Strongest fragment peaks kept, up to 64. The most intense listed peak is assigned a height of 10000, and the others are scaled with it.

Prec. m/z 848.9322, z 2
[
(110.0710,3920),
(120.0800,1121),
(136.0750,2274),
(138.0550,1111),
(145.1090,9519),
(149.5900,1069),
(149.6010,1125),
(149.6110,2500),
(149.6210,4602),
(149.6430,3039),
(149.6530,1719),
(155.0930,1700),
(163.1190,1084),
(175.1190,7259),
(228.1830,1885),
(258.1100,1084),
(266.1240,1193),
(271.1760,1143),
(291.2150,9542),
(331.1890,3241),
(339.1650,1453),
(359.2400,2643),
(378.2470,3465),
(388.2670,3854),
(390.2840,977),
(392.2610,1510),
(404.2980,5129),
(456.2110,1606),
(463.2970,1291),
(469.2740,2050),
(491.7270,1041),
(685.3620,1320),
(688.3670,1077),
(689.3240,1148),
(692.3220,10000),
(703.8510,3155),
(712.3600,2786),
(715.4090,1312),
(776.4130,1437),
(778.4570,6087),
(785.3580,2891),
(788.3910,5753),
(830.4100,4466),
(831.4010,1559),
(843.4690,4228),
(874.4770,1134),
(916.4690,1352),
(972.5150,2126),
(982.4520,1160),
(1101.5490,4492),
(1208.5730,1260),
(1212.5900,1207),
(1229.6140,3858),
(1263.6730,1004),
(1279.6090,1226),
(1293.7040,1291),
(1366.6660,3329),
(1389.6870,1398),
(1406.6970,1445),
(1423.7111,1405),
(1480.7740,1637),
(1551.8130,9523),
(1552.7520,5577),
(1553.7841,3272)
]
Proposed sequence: [+144.1021]-WHQEEGAVQEALR
Estimated confidence: 0.99
Chemical formula: C71[13C]3H113N22[15N]O23; Intensity explained: 30%; Cleavages seen: 9 of 12; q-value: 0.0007
Assigned peaks: y1 (175.1190), y3 (359.2400), y6 (715.4090), y8 (843.4690), y9 (972.5150), y10 (1101.5490), y11 (1229.6140), y12 (1366.6660), b1 (331.1890), b6 2+ (456.2110), b7 (982.4520), b7 2+ (491.7270), y2-NH3 (271.1760), y11-NH3 (1212.5900), int EGA (258.1100), imm H (110.0710), intact tag (145.1090)

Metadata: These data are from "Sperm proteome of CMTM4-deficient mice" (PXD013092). The sample under study is from Mus musculus. Proteolysis was carried out with trypsin. Which instrument? Q Exactive.